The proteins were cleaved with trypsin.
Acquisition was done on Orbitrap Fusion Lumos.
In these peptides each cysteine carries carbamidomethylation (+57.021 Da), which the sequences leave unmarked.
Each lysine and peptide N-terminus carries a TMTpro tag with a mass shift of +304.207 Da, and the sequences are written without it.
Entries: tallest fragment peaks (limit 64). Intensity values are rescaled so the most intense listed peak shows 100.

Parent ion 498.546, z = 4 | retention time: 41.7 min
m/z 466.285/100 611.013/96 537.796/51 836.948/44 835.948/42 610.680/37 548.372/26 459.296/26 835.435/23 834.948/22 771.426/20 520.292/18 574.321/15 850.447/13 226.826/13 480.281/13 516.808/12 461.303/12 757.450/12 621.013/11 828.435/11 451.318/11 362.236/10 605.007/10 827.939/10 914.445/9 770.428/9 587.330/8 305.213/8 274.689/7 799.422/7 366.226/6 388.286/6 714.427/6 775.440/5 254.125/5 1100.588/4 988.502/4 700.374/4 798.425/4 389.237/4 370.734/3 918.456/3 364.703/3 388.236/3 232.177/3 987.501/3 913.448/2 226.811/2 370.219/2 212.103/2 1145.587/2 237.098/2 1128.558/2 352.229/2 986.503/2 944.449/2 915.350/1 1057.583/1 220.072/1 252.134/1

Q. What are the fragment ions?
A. y1 451.318, y2 548.372, y2^2 274.689, y5^2 459.296, y6^2 516.808, y7^2 574.321, b1 362.236, b2 461.303, b4^2 366.226, b6^2 480.281, b7^2 537.796, b8^2 587.330, b4-NH3 714.427, internal VNR 370.219, cleaved tag 305.213

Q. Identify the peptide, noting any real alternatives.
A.
- GVNRLDDVNRPK [confident]

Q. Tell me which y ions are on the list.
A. y1, y2, y5, y6 and y7.

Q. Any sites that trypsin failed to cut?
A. The sequence shows 1: after R4.

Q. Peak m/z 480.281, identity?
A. m/z: 480.281 | Ion: b6^2 | Description: the first 6 residues (GVNRLD), charge 2+

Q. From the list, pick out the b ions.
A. b1, b2, b4, b6, b7 and b8.